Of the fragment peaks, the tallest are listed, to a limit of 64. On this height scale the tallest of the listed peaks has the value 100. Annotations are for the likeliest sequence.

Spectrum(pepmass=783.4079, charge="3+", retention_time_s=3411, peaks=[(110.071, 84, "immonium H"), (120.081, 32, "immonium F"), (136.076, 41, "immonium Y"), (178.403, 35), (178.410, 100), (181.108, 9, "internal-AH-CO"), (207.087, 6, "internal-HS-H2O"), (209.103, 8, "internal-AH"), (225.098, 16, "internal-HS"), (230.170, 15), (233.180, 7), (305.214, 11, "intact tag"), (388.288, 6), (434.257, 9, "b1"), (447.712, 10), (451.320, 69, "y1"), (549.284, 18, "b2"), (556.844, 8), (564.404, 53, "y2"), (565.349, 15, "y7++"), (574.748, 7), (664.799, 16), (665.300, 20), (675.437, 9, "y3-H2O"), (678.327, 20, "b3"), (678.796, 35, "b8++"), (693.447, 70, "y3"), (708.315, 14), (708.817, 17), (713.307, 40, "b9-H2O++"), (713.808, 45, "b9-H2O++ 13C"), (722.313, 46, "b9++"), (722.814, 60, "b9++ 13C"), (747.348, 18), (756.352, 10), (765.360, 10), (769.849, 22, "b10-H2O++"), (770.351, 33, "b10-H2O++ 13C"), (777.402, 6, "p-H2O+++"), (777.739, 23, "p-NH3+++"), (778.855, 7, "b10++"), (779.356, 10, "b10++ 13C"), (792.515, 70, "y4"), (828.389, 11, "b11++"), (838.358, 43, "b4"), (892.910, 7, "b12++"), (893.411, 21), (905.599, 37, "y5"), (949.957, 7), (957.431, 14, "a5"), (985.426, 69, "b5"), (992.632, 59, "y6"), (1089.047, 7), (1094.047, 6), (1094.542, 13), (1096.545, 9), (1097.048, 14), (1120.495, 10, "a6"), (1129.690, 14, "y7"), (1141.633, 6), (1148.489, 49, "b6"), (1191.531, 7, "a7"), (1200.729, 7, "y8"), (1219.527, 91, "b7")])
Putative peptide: (+304.21)-EDEC(+57.02)FYAHSLVELK(+304.21), probability 0.99
Formula: C93[13C]14H164N20[15N]4O32S | Calculated mass: 2347.2015 Da | Mass error: +0.1 ppm | Intensity explained: 77% | Cleavages seen: 13 of 13 | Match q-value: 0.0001 | From protein: Zinc finger CCCH domain-containing protein 7A (ZC3H7A, Q8IWR0) | Location: 646-659 | Measured neutral mass: 2347.202 Da | Order taken from the database: none

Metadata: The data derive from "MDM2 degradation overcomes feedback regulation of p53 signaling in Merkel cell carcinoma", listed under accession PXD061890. Source organism: Homo sapiens. enzyme=trypsin. Recorded with HCD fragmentation (instrument: Orbitrap Fusion Lumos).